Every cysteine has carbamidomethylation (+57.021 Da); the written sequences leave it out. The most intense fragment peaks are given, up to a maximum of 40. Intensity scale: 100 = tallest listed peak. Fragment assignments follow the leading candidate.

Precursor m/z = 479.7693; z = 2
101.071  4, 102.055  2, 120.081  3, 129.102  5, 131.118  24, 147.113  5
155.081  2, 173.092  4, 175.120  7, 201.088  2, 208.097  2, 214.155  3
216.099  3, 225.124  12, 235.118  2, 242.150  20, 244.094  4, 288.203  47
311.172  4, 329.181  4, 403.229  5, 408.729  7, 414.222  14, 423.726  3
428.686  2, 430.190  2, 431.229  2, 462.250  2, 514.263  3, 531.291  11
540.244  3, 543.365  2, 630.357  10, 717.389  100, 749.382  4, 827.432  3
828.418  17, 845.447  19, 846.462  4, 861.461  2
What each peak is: 717.39 (y6), 288.20 (y2), 242.15 (b2), 845.45 (y7), 828.42 (y7-NH3), 414.22 (y7-H2O^2+), 225.12 (b2-NH3), 531.29 (y4), 630.36 (y5), 175.12 (y1), 403.23 (y3), 101.07 (imm. Q), 244.09 (internal-QD), 311.17 (b3-H2O), 329.18 (b3), 216.10 (internal-QS), 514.26 (y4-NH3), 827.43 (y7-H2O), 214.16 (a2), 430.19 (internal-SVQD)
Peptide matches:
  IQSVQDIR - 99%
Chemical formula: C40H71N13O14
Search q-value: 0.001
Protein match: C-CAP/cofactor C-like domain-containing protein (RvY_16585-1, A0A1D1W6G6)
Stretches of unproven order: none

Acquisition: Organisms in this study: Ramazzottius varieornatus and Hypsibius exemplaris. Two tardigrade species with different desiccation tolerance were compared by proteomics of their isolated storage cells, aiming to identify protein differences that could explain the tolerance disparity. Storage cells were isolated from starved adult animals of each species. Sample conditions: material: storage cells; treatment: starved 48 h. The proteins were cleaved with trypsin. Setup: Orbitrap Exploris 480, HCD.